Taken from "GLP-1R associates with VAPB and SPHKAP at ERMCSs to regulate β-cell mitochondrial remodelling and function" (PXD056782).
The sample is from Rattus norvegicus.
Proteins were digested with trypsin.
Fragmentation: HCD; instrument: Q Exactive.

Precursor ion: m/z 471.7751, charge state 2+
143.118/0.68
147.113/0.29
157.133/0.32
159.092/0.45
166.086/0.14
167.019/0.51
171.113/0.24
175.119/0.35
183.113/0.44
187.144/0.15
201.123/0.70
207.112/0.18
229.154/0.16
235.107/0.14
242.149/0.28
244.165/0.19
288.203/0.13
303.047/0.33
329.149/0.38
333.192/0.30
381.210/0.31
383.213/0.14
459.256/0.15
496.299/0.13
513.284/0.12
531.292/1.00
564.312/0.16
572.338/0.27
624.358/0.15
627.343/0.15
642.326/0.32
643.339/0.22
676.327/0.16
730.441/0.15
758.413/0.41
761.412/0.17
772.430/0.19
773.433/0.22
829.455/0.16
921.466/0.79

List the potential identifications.
GILQPTWK
ID confidence: probable, 95%
Lower-ranked matches: nothing close

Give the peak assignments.
143.12  a2
147.11  y1
159.09  imm(W)
171.11  b2
333.19  y2
513.28  y4-18
531.29  y4
642.33  y5-17
772.43  y6

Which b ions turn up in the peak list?
b2.

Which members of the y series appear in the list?
y1, y2, y4 and y6.

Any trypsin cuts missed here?
None present.

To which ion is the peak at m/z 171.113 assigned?
m/z 171.113: b2, the first 2 residues (GI), charge 1+.